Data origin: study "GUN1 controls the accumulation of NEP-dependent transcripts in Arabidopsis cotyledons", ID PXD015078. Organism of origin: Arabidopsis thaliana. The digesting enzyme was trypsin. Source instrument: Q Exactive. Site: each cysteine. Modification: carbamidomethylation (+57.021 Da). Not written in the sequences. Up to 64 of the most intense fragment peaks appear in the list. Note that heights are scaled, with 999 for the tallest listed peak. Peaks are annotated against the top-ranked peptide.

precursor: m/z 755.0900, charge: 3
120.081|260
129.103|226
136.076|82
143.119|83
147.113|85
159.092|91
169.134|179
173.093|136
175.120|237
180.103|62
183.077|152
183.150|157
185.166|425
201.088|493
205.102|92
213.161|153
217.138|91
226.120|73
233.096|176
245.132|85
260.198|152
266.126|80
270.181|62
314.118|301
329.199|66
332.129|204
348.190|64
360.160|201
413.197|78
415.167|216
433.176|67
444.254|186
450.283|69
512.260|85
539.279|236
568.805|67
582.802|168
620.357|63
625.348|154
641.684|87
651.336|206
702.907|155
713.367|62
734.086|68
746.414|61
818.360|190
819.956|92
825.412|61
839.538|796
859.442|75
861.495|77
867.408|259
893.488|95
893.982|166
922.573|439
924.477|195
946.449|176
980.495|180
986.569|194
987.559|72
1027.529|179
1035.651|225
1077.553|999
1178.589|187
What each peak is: {"immonium F": 120.08, "y1": 175.12, "a2": 185.17, "b2": 213.16, "GAH internal": 266.13, "b3": 270.18, "b11++": 582.80, "b6": 625.35, "y12++": 702.91, "y13++": 746.41, "y14++": 819.96, "y7": 839.54, "b8": 859.44, "y15-CH4SO++": 861.50, "y15++": 893.49, "y15++ M+1": 893.98, "y8-CH4SO": 922.57, "y8": 986.57, "b10": 1027.53, "y9-CH4SO": 1035.65}
What it could be: {"IVGAHFFSPAHLM(+15.99)PLLEIVR": "50%", "IVGAHFFSPAHIM(+15.99)PLLEIVR": "50%"}
The sequence fits with Ile and with Leu.
Measured neutral mass: 2262.248 Da